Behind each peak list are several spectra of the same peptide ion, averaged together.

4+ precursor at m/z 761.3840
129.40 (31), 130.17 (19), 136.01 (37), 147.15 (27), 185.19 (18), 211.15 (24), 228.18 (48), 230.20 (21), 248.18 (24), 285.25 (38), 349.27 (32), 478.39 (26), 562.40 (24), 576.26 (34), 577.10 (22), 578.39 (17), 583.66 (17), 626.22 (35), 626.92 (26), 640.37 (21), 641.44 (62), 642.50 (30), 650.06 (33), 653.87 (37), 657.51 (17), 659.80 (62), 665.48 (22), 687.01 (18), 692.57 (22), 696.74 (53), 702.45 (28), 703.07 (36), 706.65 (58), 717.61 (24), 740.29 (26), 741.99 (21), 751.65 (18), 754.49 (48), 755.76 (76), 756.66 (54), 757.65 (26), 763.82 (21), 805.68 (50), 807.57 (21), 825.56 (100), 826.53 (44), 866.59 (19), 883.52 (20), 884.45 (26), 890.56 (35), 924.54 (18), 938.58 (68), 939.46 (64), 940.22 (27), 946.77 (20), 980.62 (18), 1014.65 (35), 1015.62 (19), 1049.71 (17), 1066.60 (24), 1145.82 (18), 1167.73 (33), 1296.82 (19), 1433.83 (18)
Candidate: VQFHQDQMHFLVVHETQIAIYETTK
Estimated confidence: confident
Mods: none; Molecular formula: C138H208N36O40S; Calculated monoisotopic mass: 3041.5069 Da; Share of listed intensity explained: 62%; Backbone bonds with an ion: 20 of 24; Residues whose order the peaks leave open: V1-Q2, H4-Q5, D6-Q7, M8-H9
Peak labels: 136.01 Imm-Y; 147.15 y1+; 211.15 b2-NH3+; 228.18 b2+; 230.20 y2-H2O+; 248.18 y2+; 349.27 y3+; 478.39 y4+; 576.26 b9++; 626.22 b15+++; 640.37 b5+; 641.44 y5+; 642.50 y5+ M+1; 650.06 b10++; 659.80 b16+++; 702.45 b17+++; 706.65 b11++; 717.61 y12++; 740.29 b18+++; 754.49 y6+; 755.76 b12++; 763.82 y19+++ or b19+++; 805.68 b13++; 807.57 y7-H2O+ or y14-H2O++; 825.56 y7+; 826.53 y7+ M+1; 883.52 b7+; 890.56 y22+++; 938.58 y8+; 946.77 y16++; 1049.71 y9-NH3+; 1066.60 y9+; 1167.73 y10+; 1296.82 y11+; 1433.83 y12+

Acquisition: The biological material was derived from Zea mays. Fragmentation method: HCD. Expect fragment mass errors of up to 0.5 m/z.